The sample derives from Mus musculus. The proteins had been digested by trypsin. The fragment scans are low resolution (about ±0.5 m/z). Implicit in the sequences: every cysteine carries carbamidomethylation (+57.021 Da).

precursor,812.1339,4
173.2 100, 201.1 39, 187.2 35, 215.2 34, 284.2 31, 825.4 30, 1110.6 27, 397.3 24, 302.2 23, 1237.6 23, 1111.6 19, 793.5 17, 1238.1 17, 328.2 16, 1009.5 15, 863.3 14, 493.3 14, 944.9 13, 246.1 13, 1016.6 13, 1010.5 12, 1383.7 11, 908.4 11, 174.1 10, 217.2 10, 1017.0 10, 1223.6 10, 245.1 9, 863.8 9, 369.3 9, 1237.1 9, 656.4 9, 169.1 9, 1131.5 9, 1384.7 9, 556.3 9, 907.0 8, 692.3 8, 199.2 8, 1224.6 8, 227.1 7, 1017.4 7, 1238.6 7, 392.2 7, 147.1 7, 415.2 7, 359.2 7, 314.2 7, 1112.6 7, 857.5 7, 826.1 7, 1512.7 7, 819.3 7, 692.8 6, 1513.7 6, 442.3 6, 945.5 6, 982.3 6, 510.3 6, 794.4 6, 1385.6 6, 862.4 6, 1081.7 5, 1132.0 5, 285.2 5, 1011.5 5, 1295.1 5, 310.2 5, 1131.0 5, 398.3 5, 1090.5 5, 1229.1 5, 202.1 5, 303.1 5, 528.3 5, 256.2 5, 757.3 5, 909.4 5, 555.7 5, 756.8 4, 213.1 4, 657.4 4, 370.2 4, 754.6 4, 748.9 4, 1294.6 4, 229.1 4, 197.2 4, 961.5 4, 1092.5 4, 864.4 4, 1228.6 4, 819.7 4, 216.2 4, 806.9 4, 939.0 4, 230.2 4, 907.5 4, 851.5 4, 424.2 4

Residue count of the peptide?
Residue count: 29.

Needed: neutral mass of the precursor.
3244.506 Da. Working: subtract the proton mass 1.00728 from the m/z, then multiply by 4.

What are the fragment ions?
147.1 y1, 173.2 a2, 201.1 b2, 284.2 b3-18, 302.2 b3, 392.2 y4, 397.3 b4-18 or y7^2, 415.2 b4, 493.3 y5, 528.3 b5, 656.4 y6, 657.4 y6+i, 793.5 y7, 794.4 y7+i, 825.4 y22^3, 863.3 y23^3, 907.0 y24^3, 908.4 y8, 909.4 y8+i, 1009.5 y9, 1010.5 y9+i, 1016.6 y18^2, 1092.5 y10-18, 1110.6 y10, 1111.6 y10+i, 1131.0 y20^2, 1223.6 y11, 1224.6 y11+i, 1237.1 y22^2, 1383.7 y12, 1384.7 y12+i, 1512.7 y13, 1513.7 y13+i

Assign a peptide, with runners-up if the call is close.
SLTLLMNPDTKGTFDVECLTTDHYTGGMK
Confidence: 0.99

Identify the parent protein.
Ceruloplasmin (Cp, Q61147), residues 677 to 705.